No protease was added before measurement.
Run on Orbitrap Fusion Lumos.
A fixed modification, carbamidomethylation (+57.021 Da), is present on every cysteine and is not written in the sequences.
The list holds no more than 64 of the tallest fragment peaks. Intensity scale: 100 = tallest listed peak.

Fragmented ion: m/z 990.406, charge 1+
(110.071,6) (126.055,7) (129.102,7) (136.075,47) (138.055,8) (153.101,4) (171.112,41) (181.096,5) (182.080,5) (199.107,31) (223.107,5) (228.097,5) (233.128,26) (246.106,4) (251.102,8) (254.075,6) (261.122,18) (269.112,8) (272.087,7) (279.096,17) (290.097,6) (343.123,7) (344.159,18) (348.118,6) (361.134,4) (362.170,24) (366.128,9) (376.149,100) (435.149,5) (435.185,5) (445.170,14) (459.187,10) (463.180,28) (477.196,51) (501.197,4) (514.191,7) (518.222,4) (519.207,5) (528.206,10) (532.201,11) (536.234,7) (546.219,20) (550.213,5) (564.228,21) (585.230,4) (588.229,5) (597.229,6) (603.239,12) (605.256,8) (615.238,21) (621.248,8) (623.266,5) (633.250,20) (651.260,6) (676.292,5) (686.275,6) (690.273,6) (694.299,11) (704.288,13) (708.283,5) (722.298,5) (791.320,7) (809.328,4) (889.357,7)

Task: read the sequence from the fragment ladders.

The precursor m/z of 990.406 at charge 1+ translates to a neutral mass of 989.399 Da.

With water plus a proton (19.018) as the starting point, the y ladder from the C-terminus reads:
y1 182.080: +163.062 = Y
y2 269.112: +87.032 = S
y(n) 889.357: +620.245 = a stretch of undetermined residues
Step from the last y ion to MH+: 101.05 = T

We read the b series from the N-terminus, starting from a proton (1.007):
b2 199.107: +198.100 = a mass that would fit P + T
b3 362.170: +163.063 = Y
b4 477.196: +115.026 = D
b5 564.228: +87.032 = S
b6 651.260: +87.032 = S
b7 722.298: +71.038 = A
b8 809.328: +87.030 = S
Difference between MH+ less water and the last b ion: 163.07 = Y

Given the precursor mass, the b ion at 199.107 and the y ion at 889.357 break bonds that are 97.05 apart: P

The peptide matched here is TPYDSSASY; its mass is calculated as 989.398 Da.

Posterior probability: 99%
Marked peaks: PYD internal at 376.15 | b4+ at 477.20 | Imm-Y at 136.08 | a2+ at 171.11 | b2+ at 199.11 | PYDS internal at 463.18 | b3+ at 362.17 | b5+ at 564.23 | b6-H2O+ at 633.25 | b5-H2O+ at 546.22 | b7-H2O+ at 704.29 | a7+ at 694.30 | b4-H2O+ at 459.19 | YDS internal at 366.13 | y2+ at 269.11 | PYDSSA internal at 621.25 | y2-H2O+ at 251.10 | DSS-H2O internal at 272.09 | b8-H2O+ at 791.32 | y8+ at 889.36 | a5+ at 536.23 | YDS-H2O internal at 348.12 | b6+ at 651.26 | DSS internal at 290.10 | a6+ at 623.27 | b7+ at 722.30 | SSA-H2O internal at 228.10 | PYDSS internal at 550.21 | y1+ at 182.08 | DSSA internal at 361.13 | b8+ at 809.33 | SSA internal at 246.11